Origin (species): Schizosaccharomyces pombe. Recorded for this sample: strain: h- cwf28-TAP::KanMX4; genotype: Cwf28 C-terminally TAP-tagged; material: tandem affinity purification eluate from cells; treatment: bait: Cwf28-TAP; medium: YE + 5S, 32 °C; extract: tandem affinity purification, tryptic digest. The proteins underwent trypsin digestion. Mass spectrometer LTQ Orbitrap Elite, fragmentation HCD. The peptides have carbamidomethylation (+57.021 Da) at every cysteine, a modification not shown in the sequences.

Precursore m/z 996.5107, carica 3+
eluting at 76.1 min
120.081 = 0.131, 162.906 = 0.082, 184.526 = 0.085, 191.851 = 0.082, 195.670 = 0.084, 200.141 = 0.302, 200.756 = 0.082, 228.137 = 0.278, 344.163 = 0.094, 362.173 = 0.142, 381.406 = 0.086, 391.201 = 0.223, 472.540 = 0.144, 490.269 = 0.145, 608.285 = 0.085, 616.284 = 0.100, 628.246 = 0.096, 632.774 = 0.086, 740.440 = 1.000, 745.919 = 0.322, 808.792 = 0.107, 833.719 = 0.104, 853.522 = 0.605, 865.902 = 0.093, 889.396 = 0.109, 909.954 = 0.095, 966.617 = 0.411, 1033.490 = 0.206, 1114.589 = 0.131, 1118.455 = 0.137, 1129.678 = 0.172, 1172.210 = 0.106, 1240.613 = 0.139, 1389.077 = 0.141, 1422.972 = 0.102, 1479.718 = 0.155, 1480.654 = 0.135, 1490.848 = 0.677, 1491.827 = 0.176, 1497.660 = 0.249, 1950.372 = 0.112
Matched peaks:
120.08  F immonium
200.14  a2+
228.14  b2+
344.16  int. PYT-H2O
362.17  int. PYT
391.20  b3+
490.27  b4+
740.44  y6+
745.92  y12++
853.52  y7+
966.62  y8+
1033.49  b9+
1129.68  y9+
1240.61  y21-H2O++
1480.65  b13-NH3+
1490.85  y12+
1497.66  b13+
Peptide: NIYVNSDNISETFPYTYILPQNLLR
Confidence: 0.90
Modifications: none
Formula: C137H207N33O42
Backbone bonds with an ion: 9 of 24
Organism: Schizosaccharomyces pombe
Neutral mass: 2986.510 Da